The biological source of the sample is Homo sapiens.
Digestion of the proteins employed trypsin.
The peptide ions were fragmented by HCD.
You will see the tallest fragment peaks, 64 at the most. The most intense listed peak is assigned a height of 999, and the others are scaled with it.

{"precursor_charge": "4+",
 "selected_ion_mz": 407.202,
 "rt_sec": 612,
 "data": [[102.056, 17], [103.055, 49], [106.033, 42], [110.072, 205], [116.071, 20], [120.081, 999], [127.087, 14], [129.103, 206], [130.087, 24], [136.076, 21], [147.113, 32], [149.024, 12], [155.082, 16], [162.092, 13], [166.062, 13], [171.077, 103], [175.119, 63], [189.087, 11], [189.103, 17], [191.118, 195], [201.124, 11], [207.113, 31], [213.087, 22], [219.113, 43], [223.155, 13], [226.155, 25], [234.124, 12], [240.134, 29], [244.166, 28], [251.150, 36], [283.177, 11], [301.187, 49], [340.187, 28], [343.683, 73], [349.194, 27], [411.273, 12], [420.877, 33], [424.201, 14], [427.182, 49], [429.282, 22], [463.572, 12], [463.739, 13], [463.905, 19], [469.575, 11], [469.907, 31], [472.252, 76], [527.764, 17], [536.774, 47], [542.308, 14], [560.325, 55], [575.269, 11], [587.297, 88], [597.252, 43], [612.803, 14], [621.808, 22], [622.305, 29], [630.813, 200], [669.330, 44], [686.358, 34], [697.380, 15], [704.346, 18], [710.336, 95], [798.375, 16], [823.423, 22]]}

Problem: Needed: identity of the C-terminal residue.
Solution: Arginine, R.

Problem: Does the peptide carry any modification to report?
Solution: None.

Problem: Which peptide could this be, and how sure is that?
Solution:
- FAFSTEKEPERER: almost certain

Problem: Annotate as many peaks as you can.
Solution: 175.119 = y(1) | 686.358 = y(5) | 343.683 = y(5)++ | 472.252 = y(7)++ | 536.774 = y(8)++ | 587.297 = y(9)++ | 630.813 = y(10)++ | 420.877 = y(10)+++ | 704.346 = y(11)++ | 219.113 = b(2) | 669.330 = y(5)-NH3 | 798.375 = y(6)-NH3 | 463.739 = y(7)-NH3++ | 527.764 = y(8)-H2O++ | 621.808 = y(10)-H2O++ | 622.305 = y(10)-NH3++ | 191.118 = a(2) | 171.077 = internal ST-H2O | 189.087 = internal ST | 102.056 = imm. E | 120.081 = imm. F